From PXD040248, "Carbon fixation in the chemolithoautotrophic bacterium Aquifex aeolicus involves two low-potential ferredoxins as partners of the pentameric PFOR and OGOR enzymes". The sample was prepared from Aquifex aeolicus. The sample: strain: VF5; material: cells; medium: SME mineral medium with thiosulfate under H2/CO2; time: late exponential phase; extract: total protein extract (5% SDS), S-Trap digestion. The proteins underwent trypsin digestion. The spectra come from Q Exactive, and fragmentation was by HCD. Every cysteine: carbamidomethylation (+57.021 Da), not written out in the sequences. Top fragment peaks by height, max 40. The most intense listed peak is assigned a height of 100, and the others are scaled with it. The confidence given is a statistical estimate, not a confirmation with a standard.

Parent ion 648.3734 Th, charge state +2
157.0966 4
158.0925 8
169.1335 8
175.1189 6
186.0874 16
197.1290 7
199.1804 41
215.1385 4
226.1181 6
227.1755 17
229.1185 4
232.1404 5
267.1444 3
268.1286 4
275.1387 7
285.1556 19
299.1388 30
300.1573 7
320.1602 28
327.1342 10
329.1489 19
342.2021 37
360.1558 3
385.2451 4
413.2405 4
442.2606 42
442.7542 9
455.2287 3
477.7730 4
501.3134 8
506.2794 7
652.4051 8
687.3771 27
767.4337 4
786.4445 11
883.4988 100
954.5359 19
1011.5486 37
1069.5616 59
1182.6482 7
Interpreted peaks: 883.4988 = y9+, 1069.5616 = y11+, 199.1804 = a2+, 342.2021 = b3+, 687.3771 = y7+, 954.5359 = y10+, 227.1755 = b2+, 786.4445 = y8+, 158.0925 = y1-NH3+, 501.3134 = y5+, 169.1335 = int PV-CO, 300.1573 = int LDA, 1182.6482 = y12+, 197.1290 = int PV, 175.1189 = y1+, 232.1404 = y2+, 229.1185 = int LD, 385.2451 = a4+, 413.2405 = b4+, 157.0966 = int VG, 477.7730 = y10++
Likeliest peptide: ILDAPVGEGLVGR 90%
PTMs: none
Mass error: +6.0 ppm
Share of listed intensity explained: 60%
Bonds covered: 9 of 12
Source protein: ATP synthase subunit alpha (atpA, O66907)
Species: Aquifex aeolicus
Order not shown by the fragments: G7-E8, G9-V11